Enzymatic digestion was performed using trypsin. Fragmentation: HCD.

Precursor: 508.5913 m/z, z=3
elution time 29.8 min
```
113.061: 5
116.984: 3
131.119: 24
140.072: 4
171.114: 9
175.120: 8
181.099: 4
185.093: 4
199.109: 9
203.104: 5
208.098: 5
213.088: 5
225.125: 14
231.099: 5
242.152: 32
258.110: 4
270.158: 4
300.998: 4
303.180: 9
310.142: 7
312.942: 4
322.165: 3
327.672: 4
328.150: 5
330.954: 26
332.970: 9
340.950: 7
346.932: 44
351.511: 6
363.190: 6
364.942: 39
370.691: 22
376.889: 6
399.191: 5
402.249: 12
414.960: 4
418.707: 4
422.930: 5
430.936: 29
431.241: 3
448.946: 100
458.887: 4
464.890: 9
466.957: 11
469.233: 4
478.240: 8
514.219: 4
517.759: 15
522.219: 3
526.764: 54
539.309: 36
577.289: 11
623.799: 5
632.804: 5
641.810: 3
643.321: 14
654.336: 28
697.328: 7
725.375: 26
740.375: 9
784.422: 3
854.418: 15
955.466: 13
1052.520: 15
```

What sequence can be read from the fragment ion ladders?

Precursor neutral mass is 1522.752 Da (m/z 508.5913, charge state 3+).

y ladder (C-terminus first), start = water + proton (19.018):
y1 175.120: +156.102 = R
y2 303.180: +128.060 = Q
y3 402.249: +99.069 = V
y4 539.309: +137.060 = H
y5 654.336: +115.027 = possibly D
y6 725.375: +71.039 = A
y7 854.418: +129.043 = E
y8 955.466: +101.048 = T
y9 1052.520: +97.054 = P
Last y ion to MH+: 471.24 = a gap, left open

Partial sequence: [471.24 Da]PTEA[115.027 Da]HVQR.

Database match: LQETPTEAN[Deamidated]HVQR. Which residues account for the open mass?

471.24 = LQET (calculated 471.233)
115.027 = N[Deamidated] (calculated 115.027)
Total: 1522.738 Da calculated, 1522.752 Da from the precursor.

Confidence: near certain, 99%
Explained peaks: y9^2+ (526.764); y4 (539.309); b2 (242.152); y5 (654.336); y6 (725.375); y9-18^2+ (517.759); y7 (854.418); y9 (1052.520); b2-17 (225.125); y8 (955.466); y3 (402.249); y10^2+ (577.289); y2 (303.180); internal TP (199.109); internal TP-28 (171.114); y1 (175.120); y8^2+ (478.240); y12-17^2+ (697.328); internal ETP-18 (310.142); y6^2+ (363.190); y11-18^2+ (632.804); internal ETP (328.150); internal ET-18 (213.088); internal ET-28 (203.104); internal ET (231.099); internal PTEA (399.191); internal TP-18 (181.099); internal PTEAN[Deamidated] (514.219); y5^2+ (327.672); internal QE (258.110); y4^2+ (270.158); y8-18^2+ (469.233); y7-18^2+ (418.707); y11^2+ (641.810)